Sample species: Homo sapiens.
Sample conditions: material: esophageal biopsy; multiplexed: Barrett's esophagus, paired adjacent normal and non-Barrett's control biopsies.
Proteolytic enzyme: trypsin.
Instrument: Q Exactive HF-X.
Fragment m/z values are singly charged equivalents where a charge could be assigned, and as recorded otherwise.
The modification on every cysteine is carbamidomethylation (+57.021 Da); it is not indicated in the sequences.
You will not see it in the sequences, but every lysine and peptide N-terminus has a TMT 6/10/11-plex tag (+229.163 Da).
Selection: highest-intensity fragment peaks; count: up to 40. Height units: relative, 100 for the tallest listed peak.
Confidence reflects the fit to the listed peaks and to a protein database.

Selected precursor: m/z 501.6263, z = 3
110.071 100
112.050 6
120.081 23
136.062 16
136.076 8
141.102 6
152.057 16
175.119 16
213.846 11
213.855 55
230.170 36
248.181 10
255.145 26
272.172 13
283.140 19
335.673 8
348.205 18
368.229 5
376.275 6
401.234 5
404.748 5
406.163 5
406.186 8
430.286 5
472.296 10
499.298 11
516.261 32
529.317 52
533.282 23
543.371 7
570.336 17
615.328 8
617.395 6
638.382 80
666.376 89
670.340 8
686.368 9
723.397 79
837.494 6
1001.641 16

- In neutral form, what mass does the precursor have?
  Take the m/z, subtract 1.00728, multiply what remains by 3, and you get 1501.857 Da.

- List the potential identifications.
  LEGHGLPANLPR 0.99

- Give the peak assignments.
  imm H (110.071), y1 (175.119), tag ion (230.170), y2-NH3 (255.145), y2 (272.172), int. PAN (283.140), y3-NH3 (368.229), b2 (472.296), y4 (499.298), b3 (529.317), y5 (570.336), a4 (638.382), b4 (666.376), b5 (723.397), y8 (837.494)

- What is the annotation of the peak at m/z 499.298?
  m/z 499.298 is labelled y4, which refers to the last 4 residues (NLPR), charge 1+.

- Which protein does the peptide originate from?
  EH domain-containing protein 2 (EHD2, Q9NZN4), residues 517 to 528.

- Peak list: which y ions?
  y1, y2, y4, y5 and y8.